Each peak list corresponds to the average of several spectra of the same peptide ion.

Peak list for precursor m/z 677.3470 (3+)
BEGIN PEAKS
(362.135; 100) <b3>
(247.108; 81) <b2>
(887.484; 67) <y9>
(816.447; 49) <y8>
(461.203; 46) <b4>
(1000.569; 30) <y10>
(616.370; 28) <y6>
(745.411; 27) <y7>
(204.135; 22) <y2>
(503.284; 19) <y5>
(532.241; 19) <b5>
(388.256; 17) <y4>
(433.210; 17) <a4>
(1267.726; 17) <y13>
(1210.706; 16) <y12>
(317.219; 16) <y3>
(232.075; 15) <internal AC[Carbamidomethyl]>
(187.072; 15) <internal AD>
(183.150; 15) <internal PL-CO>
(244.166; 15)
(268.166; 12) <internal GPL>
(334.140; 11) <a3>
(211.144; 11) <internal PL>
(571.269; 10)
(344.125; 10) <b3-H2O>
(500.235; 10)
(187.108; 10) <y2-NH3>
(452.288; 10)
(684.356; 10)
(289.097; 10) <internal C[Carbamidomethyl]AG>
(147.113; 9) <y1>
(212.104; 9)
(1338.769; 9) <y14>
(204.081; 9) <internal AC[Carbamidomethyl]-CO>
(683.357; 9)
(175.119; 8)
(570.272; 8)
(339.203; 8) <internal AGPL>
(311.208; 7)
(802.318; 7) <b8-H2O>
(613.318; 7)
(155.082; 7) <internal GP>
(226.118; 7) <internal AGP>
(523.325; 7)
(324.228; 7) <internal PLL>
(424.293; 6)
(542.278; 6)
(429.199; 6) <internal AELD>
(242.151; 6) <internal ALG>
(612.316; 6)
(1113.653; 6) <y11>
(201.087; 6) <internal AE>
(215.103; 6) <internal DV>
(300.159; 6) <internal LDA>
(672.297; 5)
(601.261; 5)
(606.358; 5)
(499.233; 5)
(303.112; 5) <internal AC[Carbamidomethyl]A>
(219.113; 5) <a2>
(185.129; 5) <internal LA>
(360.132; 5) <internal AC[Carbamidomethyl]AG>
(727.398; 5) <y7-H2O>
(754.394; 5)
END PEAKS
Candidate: [Formyl]-FADVAC[Carbamidomethyl]AGPLLAAELDALGK, 99%
Bonds covered: 18 of 19
From protein: Phosphoglycerate kinase (pgk, P0A799)
Species: Escherichia coli

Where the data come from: Biological source: Escherichia coli. The data were collected using HCD fragmentation.